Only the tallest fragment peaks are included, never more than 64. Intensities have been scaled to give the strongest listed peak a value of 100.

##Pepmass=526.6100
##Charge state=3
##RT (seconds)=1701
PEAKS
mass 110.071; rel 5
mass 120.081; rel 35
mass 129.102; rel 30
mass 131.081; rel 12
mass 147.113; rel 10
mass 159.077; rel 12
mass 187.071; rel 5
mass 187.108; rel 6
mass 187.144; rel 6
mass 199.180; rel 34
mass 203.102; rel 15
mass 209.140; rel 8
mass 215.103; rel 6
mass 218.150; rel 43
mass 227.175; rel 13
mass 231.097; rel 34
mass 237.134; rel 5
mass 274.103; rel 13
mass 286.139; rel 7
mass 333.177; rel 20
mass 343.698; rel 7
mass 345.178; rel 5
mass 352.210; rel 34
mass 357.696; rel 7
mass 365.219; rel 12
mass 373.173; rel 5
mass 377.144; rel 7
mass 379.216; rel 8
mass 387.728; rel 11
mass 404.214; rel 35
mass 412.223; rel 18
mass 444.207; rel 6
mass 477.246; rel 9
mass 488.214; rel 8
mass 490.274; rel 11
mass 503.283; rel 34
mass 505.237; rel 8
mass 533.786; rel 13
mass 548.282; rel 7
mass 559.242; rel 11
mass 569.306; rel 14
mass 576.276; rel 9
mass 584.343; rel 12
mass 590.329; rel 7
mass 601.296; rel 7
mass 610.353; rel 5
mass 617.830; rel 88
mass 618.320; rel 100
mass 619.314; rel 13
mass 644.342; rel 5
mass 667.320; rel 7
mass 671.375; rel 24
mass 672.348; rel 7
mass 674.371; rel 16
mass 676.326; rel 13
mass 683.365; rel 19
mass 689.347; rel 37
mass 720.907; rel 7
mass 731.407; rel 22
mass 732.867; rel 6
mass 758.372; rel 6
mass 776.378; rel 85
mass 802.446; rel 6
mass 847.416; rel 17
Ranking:
1. ILKDNFASADVADAK, probability 0.99
PTMs: none
Formula: C69H112N18O24
Monoisotopic mass: 1576.8097 Da
Error: -1.0 ppm
Observed mass: 1576.808 Da
Explained peaks: 147.113 y1; 218.150 y2; 333.177 y3; 404.214 y4; 503.283 y5; 689.347 y7; 345.178 y7^2; 776.378 y8; 847.416 y9; 676.326 y13^2; 732.867 y14^2; 227.175 b2; 584.343 b5; 731.407 b6; 802.446 b7; 129.102 y1-H2O; 758.372 y8-H2O; 667.320 y13-H2O^2; 357.696 b6-NH3^2; 199.180 a2; 131.081 int(AS-CO); 159.077 int(AS); 187.071 int(AD); 187.108 int(DV-CO); 215.103 int(DV); 274.103 int(SAD); 286.139 int(ADV); 373.173 int(SADV); 377.144 int(DNF); 505.237 int(KDNF); 120.081 Imm-F

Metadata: Sample conditions: run type: standard. MS2 fragmentation method: HCD. The sample consists of synthetic peptides.